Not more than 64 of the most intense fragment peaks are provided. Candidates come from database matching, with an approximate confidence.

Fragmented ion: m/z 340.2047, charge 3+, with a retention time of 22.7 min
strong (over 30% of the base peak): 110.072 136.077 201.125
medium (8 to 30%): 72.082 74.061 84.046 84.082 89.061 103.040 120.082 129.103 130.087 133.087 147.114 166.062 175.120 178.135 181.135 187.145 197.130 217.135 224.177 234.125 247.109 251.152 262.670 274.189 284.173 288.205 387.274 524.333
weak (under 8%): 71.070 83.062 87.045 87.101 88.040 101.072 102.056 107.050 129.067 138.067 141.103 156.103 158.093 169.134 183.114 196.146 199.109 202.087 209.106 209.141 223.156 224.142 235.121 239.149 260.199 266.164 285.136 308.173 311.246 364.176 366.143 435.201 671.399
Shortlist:
- LHPFHVIR 99%
Modified residues: none | Formula: C49H75N15O9 | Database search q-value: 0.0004
What each peak is: {"imm(H)": 110.072, "y1": 175.120, "imm(F)": 120.082, "y4": 524.333, "imm(V)": 72.082, "b2": 251.152, "y3": 387.274, "y2": 288.205, "y4^2": 262.670, "a2": 223.156, "y5": 671.399, "y1-NH3": 158.093}

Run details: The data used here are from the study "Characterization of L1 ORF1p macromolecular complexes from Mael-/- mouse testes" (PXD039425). Species of origin: Mus musculus. Sample conditions: strain: C57BL/6; material: testis extract; genotype: Mael knockout; time: 3 months of age; treatment: anti-ORF1p immunoprecipitation; rnase treatment: none. Proteolysis was carried out with trypsin. Measured on Q Exactive (HCD).